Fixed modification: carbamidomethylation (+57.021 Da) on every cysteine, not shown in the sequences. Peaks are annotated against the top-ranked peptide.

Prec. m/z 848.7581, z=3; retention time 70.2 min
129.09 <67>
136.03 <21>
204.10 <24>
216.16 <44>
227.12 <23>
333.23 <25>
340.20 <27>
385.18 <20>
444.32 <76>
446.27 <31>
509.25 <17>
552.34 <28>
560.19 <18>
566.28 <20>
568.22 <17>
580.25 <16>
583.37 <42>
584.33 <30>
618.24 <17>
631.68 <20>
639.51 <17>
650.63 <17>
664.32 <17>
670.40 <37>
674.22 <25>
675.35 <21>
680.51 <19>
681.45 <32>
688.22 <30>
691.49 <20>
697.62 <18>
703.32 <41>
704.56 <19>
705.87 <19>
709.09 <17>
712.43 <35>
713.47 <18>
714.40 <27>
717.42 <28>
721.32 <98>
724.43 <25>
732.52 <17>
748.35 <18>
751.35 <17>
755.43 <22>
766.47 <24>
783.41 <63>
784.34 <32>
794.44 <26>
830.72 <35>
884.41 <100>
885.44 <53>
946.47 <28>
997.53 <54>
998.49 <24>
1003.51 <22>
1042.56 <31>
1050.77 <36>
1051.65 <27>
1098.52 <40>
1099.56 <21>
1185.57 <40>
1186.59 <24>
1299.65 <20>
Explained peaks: y2 +GK = 204.10, y3 +E = 333.23, y4 +I = 446.27, y5 +H = 583.37, y6 +E = 712.43, y8 +TA = 884.41, y9 +I = 997.53, y10 +T = 1098.52, y11 +S = 1185.57, y12 +N = 1299.65, y12^2 = 650.63, y13^2 +Q = 714.40, b2 +SK = 216.16, b4 +LD = 444.32, b6 +PE = 670.40, b8 +LY = 946.47, b9 +G = 1003.51, b12^2 +NQN = 680.51, b15^2 +STI = 830.72, y1-H2O = 129.09, y5-NH3 = 566.28, a7 = 755.43, y7 or b7 = 783.41, Imm-Y = 136.03, y6 isotope = 713.47, y8 isotope = 885.44, y9 isotope = 998.49, y11 isotope = 1186.59
Best match: SKLDPELYGNQNSTITAEHIEGK
How sure: 0.99
Mods: none; Matched intensity: 53%; From protein: Linoleate 9S-lipoxygenase A (LOX1.1, P38415); Protein positions: 390-412; Protein's organism: Solanum lycopersicum; Observed mass: 2543.252 Da

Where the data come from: Organism: Solanum lycopersicum. Experimental condition: strain: Micro-Tom; material: fruit plastoglobules. The protease here was trypsin. The peptides were measured on Orbitrap Exploris 480. Fragments were measured at unit resolution, so match them within 0.5 m/z.